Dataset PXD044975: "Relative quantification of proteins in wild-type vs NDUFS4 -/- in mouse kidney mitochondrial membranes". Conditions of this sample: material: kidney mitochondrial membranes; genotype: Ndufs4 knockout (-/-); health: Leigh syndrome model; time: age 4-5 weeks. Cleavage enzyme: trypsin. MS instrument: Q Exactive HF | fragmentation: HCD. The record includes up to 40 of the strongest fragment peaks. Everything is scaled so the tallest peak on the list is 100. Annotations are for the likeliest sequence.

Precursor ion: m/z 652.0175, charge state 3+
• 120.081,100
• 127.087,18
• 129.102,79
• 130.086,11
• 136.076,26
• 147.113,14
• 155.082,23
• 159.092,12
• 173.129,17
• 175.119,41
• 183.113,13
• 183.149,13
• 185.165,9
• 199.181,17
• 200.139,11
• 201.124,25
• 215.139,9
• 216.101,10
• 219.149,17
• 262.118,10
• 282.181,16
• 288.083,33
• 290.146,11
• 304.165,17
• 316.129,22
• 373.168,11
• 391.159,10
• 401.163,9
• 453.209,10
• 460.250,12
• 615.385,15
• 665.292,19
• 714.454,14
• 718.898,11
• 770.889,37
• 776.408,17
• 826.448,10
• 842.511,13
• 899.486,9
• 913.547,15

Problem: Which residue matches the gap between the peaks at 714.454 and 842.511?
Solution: The match is glutamine (Q): gap 128.057, residue mass 128.059.

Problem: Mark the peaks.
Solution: 120.081 immonium F | 129.102 a2 | 175.119 y1 | 304.165 b3 | 615.385 y5 | 714.454 y6 | 718.898 y12^2+ | 776.408 y13^2+ | 842.511 y7 | 899.486 y15^2+ | 913.547 y8

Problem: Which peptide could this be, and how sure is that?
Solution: GVFVDKEEHAQVVELVR (0.99)

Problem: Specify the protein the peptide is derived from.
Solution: Na(+)/H(+) exchange regulatory cofactor NHE-RF3 (Pdzk1, Q9JIL4), residues 60 to 76.

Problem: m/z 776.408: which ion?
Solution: Peak m/z 776.408 -> y13^2+: the last 13 residues (DKEEHAQVVELVR), charge 2+.

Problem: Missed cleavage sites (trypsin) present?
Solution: It contains 1, located after K6.